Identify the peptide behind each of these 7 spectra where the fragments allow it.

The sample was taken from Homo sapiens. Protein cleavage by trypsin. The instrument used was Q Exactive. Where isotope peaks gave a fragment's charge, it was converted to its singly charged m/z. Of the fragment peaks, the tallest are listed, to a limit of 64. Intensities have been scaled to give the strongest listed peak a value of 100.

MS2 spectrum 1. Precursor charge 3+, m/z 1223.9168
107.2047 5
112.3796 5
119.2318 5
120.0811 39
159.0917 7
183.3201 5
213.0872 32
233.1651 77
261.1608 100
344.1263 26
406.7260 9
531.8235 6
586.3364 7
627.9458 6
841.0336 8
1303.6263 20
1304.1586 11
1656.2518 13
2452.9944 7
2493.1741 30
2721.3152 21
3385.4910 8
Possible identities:
- FLVPDMMDDIC[+57.0215]QEQFLELSYLNGVPEPSR[+14.0157]GR: outside chance, 35%
Explained peaks:
586.3364	y5
406.7260	y7^2
2493.1741	y21
1303.6263	y22^2
2721.3152	y23
261.1608	b2
233.1651	a2
213.0872	int. PD
344.1263	int. PDM
120.0811	imm. F

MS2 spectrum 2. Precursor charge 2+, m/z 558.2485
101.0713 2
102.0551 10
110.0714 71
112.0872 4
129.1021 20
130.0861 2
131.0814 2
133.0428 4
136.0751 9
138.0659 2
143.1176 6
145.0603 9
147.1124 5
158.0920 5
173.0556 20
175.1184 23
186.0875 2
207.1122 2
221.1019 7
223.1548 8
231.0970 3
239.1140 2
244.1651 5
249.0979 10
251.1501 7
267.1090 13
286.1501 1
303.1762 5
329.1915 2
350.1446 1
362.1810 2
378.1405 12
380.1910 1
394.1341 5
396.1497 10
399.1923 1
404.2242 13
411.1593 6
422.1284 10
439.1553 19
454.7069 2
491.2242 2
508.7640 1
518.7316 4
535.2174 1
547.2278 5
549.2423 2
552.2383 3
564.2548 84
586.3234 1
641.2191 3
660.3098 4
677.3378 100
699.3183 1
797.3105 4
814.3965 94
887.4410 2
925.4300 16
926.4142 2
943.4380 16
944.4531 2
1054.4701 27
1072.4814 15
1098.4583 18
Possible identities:
- [+43.0058]-EEHLC[+57.0215]TQR: probable, 90%
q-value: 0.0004 | Protein: Isoform 2 of Tropomyosin alpha-3 chain (TPM3, P06753-2)
Explained peaks:
175.1184	y1
303.1762	y2
404.2242	y3
564.2548	y4
677.3378	y5
814.3965	y6
943.4380	y7
173.0556	b1
439.1553	b3
552.2383	b4
158.0920	y1-NH3
286.1501	y2-NH3
547.2278	y4-NH3
660.3098	y5-NH3
399.1923	y6-NH3^2
925.4300	y7-H2O
926.4142	y7-NH3
145.0603	a1
411.1593	a3
549.2423	precursor-H2O^2
223.1548	int. HL-CO
239.1140	int. EH-CO
249.0979	int. EH-H2O
251.1501	int. HL
267.1090	int. EH
362.1810	int. EHL-H2O
380.1910	int. EHL
101.0713	imm. Q
102.0551	imm. E
110.0714	imm. H
112.0872	imm. R-NH3
133.0428	imm. C(cam)

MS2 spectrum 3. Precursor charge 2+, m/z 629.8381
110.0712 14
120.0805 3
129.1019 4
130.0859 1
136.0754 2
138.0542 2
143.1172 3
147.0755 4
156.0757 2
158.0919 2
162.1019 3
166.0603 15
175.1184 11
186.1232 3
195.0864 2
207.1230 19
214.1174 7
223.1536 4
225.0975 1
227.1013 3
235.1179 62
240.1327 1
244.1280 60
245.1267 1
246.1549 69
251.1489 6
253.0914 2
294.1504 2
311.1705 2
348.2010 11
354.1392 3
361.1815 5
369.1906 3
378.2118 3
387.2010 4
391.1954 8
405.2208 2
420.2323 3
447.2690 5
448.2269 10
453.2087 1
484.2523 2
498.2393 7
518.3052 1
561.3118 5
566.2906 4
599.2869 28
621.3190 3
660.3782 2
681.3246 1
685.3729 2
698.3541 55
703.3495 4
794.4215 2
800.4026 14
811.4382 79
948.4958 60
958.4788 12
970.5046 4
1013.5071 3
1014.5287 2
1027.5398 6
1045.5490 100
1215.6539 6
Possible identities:
- [+43.0058]-GIPHLVTHDAR: probable, 85%
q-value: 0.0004
Explained peaks:
175.1184	y1
246.1549	y2
361.1815	y3
498.2393	y4
599.2869	y5
698.3541	y6
811.4382	y7
948.4958	y8
1045.5490	y9
214.1174	b2
311.1705	b3
448.2269	b4
561.3118	b5
660.3782	b6
1013.5071	b9
158.0919	y1-NH3
681.3246	y6-NH3
1027.5398	y9-H2O
186.1232	a2
420.2323	a4
621.3190	precursor-NH3^2
207.1230	int. PH-CO
223.1536	int. HL-CO
225.0975	int. HD-CO
235.1179	int. PH
251.1489	int. HL
253.0914	int. HD
348.2010	int. IPH
354.1392	int. THD
447.2690	int. PHLV
453.2087	int. VTHD
685.3729	int. PHLVTH
110.0712	imm. H

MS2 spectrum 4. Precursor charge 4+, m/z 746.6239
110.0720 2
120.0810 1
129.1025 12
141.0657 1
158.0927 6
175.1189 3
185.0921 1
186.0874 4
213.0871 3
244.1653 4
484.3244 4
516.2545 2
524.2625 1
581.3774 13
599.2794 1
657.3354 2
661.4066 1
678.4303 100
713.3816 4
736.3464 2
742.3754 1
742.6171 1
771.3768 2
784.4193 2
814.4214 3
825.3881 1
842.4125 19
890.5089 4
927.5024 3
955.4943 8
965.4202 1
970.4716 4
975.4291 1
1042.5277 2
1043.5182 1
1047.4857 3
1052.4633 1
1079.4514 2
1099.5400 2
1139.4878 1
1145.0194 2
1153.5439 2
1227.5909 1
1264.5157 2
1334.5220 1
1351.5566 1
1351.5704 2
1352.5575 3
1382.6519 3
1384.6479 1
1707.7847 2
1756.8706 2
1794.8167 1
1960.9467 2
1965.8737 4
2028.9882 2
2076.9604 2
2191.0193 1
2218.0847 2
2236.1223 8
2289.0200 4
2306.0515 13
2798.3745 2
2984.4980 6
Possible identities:
- NASSRPASAISGQNNN[+0.9840]HSGNKPDPPPVLR: outside chance, 30%
- NASSRPASAISGQNN[+0.9840]NHSGNKPDPPPVLR: outside chance, 30%
- NASSRPASAISGQN[+0.9840]NNHSGNKPDPPPVLR: outside chance, 25%
- NASSRPASAISGQNNNHSGN[+0.9840]KPDPPPVLR: outside chance, 10%
Protein: Ensconsin (MAP7, Q14244)
Explained peaks (top candidate):
175.1189	y1
484.3244	y4
581.3774	y5
678.4303	y6
890.5089	y8
1756.8706	y16
2028.9882	y19
2798.3745	y27
186.0874	b2
516.2545	b5
771.3768	b8
842.4125	b9
955.4943	b10
1042.5277	b11
1099.5400	b12
1707.7847	b17
1794.8167	b18
1965.8737	b20
1047.4857	b21^2
2191.0193	b22
2306.0515	b23
661.4066	y6-NH3
825.3881	b9-NH3
2076.9604	b21-NH3
2289.0200	b23-NH3
1145.0194	b23-NH3^2
158.0927	a2
814.4214	a9
927.5024	a10
742.3754	precursor-NH3^4
185.0921	int. PD-CO
213.0871	int. PD
110.0720	imm. H

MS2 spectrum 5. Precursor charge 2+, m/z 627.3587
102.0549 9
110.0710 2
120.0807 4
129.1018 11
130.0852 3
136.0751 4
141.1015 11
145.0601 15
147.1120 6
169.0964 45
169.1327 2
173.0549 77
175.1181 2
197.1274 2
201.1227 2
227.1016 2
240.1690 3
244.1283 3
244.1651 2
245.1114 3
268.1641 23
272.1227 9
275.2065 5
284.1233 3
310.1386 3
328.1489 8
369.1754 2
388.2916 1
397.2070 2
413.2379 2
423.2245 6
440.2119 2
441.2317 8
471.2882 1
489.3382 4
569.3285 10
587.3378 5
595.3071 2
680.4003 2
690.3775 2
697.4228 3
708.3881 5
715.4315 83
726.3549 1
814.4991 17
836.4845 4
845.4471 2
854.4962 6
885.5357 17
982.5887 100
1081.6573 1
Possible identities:
- [+43.0058]-EVPAVPETLKK: probable, 90%
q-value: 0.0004 | Protein: Large ribosomal subunit protein uL30 (RPL7, P18124)
Explained peaks:
147.1120	y1
275.2065	y2
388.2916	y3
489.3382	y4
715.4315	y6
814.4991	y7
885.5357	y8
982.5887	y9
1081.6573	y10
173.0549	b1
272.1227	b2
369.1754	b3
440.2119	b4
129.1018	y1-H2O
130.0852	y1-NH3
697.4228	y6-H2O
145.0601	a1
244.1283	a2
141.1015	int. PA-CO
169.0964	int. PA
169.1327	int. VP-CO
197.1274	int. VP
227.1016	int. PE
268.1641	int. VPA
310.1386	int. PET-H2O
328.1489	int. PET
397.2070	int. AVPE
441.2317	int. PETL
569.3285	int. PETLK
595.3071	int. PAVPET
102.0549	imm. E

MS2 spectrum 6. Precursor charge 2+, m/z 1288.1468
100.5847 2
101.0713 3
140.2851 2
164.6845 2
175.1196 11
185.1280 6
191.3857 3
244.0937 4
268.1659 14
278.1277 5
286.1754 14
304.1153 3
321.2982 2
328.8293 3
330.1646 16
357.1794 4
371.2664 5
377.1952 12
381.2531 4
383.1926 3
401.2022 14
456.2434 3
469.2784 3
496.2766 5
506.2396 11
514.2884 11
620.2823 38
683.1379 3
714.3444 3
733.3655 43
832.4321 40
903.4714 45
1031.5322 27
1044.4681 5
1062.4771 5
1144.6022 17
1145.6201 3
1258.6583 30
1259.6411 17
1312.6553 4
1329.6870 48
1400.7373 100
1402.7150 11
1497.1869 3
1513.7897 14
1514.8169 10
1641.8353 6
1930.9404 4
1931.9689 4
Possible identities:
- IATLDMSSDQIAANLQAVINEVCR: secure, 98%
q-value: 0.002 | Protein: Large ribosomal subunit protein uL1m (MRPL1, Q9BYD6)
Explained peaks:
175.1196	y1
278.1277	y2
377.1952	y3
506.2396	y4
620.2823	y5
733.3655	y6
832.4321	y7
903.4714	y8
1031.5322	y9
1144.6022	y10
1258.6583	y11
1329.6870	y12
1400.7373	y13
1930.9404	y18
185.1280	b2
286.1754	b3
514.2884	b5
1062.4771	b10
1312.6553	y12-NH3
268.1659	b3-H2O
381.2531	b4-H2O
496.2766	b5-H2O
714.3444	b7-H2O
1044.4681	b10-H2O
244.0937	int. DQ
330.1646	int. TLD
357.1794	int. DQI
401.2022	int. ATLD
456.2434	int. VINE
101.0713	imm. Q

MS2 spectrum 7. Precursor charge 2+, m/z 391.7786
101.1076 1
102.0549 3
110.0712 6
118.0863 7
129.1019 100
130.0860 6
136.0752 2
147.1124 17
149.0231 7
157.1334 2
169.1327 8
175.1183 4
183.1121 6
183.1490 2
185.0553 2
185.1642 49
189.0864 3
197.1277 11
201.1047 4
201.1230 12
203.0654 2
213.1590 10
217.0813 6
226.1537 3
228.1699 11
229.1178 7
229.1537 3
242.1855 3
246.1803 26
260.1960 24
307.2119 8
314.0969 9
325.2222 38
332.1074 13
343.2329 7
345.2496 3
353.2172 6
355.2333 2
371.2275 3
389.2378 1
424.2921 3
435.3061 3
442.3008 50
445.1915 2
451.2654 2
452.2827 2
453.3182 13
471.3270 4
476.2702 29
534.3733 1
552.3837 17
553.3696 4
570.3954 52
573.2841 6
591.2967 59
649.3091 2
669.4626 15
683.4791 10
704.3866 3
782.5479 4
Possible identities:
- IVKPVKV: secure, 99%
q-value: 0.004 | Protein: Large ribosomal subunit protein eL24 (RPL24, P83731)
Explained peaks:
118.0863	y1
246.1803	y2
345.2496	y3
442.3008	y4
570.3954	y5
669.4626	y6
213.1590	b2
228.1699	y2-H2O
229.1537	y2-NH3
424.2921	y4-H2O
553.3696	y5-NH3
185.1642	a2
782.5479	precursor
325.2222	int. VKP
453.3182	int. KPVK
101.1076	imm. K